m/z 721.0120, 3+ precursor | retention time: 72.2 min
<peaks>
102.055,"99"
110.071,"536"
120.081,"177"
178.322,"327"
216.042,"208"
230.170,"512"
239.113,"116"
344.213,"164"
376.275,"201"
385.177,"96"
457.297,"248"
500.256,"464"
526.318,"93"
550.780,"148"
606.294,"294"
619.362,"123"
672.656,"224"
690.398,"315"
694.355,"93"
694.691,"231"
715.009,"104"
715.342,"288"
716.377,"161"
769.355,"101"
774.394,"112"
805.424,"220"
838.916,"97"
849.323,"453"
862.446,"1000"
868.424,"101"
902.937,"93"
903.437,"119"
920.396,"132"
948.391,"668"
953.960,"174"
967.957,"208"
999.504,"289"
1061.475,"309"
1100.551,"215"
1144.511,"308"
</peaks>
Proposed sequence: [+229.1629]-NIC[+45.9877]Y[+79.9663]VITHGDAK[+229.1629]DQ (confident)
Modifications: a TMT 6/10/11-plex tag on the N-terminus, methylthio (MMTS) blocking on C3, phosphorylation on Y4 and a TMT 6/10/11-plex tag on K12
Matched intensity: 72%
Backbone bonds with an ion: 11 of 13
Precursor neutral mass: 2160.014 Da
Residues the ladder does not order: K12-Q14
Fragment ions: 110.071: imm H, 216.042: imm Y(ph), 230.170: cleaved tag, 239.113: internal TH, 344.213: b1, 457.297: b2, 500.256: y7++, 550.780: y8++, 606.294: b3, 619.362: y3, 690.398: y4, 715.009: parent-H2O+++, 715.342: parent-NH3+++, 805.424: y5, 849.323: b4, 862.446: y6, 920.396: a5, 948.391: b5, 999.504: y7, 1061.475: b6, 1100.551: y8, 1144.511: b7-H2O

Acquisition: Organism(s): Mus musculus. The enzyme used for digestion was trypsin. MS/MS acquired on Orbitrap Fusion Lumos.